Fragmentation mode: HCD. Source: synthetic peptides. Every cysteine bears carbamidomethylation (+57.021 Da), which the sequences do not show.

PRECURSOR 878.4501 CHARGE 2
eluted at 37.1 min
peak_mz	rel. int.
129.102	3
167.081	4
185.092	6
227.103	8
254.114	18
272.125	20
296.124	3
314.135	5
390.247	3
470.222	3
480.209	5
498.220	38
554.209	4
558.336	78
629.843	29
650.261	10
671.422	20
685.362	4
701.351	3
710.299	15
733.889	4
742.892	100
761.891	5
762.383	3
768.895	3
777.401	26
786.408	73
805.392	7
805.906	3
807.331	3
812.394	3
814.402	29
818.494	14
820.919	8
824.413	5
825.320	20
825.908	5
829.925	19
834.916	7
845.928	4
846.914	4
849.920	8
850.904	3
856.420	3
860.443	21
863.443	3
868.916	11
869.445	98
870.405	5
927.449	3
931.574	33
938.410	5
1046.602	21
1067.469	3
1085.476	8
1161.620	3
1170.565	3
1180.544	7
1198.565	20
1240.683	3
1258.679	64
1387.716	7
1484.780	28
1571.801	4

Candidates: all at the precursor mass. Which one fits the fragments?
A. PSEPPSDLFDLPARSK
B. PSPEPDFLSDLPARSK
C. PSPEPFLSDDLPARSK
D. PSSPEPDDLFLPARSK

Option D, PSSPEPDDLFLPARSK. b and y ions that find a matching peak: 15 for A, 11 for B, 11 for C and 24 for D.

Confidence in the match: 99%
Fragment assignments:
mz,ion
390.247,y3 +RSK
558.336,y5 +PA
671.422,y6 +L
818.494,y7 +F
931.574,y8 +L
1046.602,y9 +D
1161.620,y10 +D
1258.679,y11 +P
629.843,y11^2
1387.716,y12 +E
1484.780,y13 +P
742.892,y13^2
1571.801,y14 +S
786.408,y14^2
829.925,y15^2 +S
185.092,b2 +PS
272.125,b3 +S
498.220,b5 +PE
710.299,b7 +PD
825.320,b8 +D
938.410,b9 +L
1085.476,b10 +F
1198.565,b11 +L
805.392,b15^2
129.102,y1-H2O
685.362,y12-H2O^2
733.889,y13-H2O^2
777.401,y14-H2O^2
820.919,y15-H2O^2
167.081,b2-H2O
254.114,b3-H2O
480.209,b5-H2O
1067.469,b10-H2O
1180.544,b11-H2O
470.222,a5
1170.565,a11
869.445,p-H2O^2
227.103,internal PE
296.124,internal SPE-H2O
314.135,internal SPE
554.209,internal PEPDD
701.351,internal PDDLFL